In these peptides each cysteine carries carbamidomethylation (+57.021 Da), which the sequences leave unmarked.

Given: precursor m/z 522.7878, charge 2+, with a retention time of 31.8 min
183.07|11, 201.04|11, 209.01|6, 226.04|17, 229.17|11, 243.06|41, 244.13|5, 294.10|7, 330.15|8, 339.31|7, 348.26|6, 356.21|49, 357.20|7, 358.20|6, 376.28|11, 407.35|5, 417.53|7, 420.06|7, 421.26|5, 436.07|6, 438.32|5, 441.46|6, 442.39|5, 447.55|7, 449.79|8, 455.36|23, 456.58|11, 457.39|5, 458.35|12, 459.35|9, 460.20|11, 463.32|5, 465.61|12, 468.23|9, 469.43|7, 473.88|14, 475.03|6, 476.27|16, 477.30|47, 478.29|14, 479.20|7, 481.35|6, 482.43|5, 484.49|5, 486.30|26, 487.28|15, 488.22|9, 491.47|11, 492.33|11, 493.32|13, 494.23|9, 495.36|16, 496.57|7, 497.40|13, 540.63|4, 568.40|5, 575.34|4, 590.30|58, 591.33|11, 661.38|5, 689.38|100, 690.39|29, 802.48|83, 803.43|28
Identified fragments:
- b2-NH3, 226.04
- b2, 243.06
- b3-NH3, 339.31
- b3, 356.21
- b3+i, 357.20
- y3, 376.28
- b4-NH3, 438.32
- b4, 455.36
- y4-NH3, 460.20
- y4, 477.30
- y4+i, 478.29
- b5, 568.40
- y5, 590.30
- y5+i, 591.33
- y6, 689.38
- y6+i, 690.39
- y7, 802.48
- y7+i, 803.43
Hits:
  NQIVLTNDK (50%)
  NQIVITNDK (50%)

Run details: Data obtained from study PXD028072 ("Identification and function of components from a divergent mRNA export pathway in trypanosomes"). The analysed material came from Trypanosoma cruzi Dm28c. Recorded for this sample: strain: Dm28c; treatment: pull-down bait TcSub2. Digest: trypsin. The experiment used LTQ Orbitrap XL ETD as its mass spectrometer. The fragment scans are low resolution (about ±0.5 m/z).